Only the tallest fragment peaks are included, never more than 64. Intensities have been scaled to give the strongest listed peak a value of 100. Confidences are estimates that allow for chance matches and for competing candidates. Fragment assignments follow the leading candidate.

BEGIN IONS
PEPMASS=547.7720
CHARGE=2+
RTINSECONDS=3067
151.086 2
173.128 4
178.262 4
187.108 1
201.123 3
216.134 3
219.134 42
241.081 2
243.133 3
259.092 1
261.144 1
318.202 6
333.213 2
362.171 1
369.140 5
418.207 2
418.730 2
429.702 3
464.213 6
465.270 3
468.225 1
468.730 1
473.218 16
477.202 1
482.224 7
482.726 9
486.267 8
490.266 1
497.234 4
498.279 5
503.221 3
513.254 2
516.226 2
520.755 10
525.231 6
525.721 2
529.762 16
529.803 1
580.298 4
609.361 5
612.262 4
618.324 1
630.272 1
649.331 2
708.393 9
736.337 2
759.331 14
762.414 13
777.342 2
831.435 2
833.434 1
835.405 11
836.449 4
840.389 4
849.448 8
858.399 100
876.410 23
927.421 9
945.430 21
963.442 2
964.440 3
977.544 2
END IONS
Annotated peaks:
187.11 → int(VS)
201.12 → y2-H2O+
219.13 → y2+
241.08 → b2-H2O+
259.09 → b2+
318.20 → y3+
362.17 → int(DFV)
369.14 → b3-H2O+
418.73 → y7++
429.70 → b7-H2O++
465.27 → y4+
473.22 → b8-H2O++
482.22 → b8++
490.27 → int(KDFV)
497.23 → b4-H2O+
580.30 → y5+
612.26 → b5-H2O+
630.27 → b5+
708.39 → y6+
759.33 → b6-H2O+
777.34 → b6+
836.45 → y7+
858.40 → b7-H2O+
876.41 → b7+
945.43 → b8-H2O+
963.44 → b8+
964.44 → b8+ 13C
Leading candidate: EEQKDFVSL (confidence 99%)
Modifications: none | Calculated monoisotopic mass: 1093.5292 Da | Intensity explained: 65% | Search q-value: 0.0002 | From protein: Serine palmitoyltransferase 2 (SPTLC2, O15270) | Position in protein: 106-114 | Neutral mass: 1093.529 Da | Residues the ladder does not order: none

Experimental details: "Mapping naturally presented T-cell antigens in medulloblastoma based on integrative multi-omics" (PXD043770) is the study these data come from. Species of origin: Homo sapiens. Recorded for this sample: material: brain tumor tissue; clinical group: medulloblastoma; extract: HLA class I immunoprecipitation (W6/32). Undigested sample; no protease applied. The spectra come from Orbitrap Fusion Lumos, and fragmentation was by CID.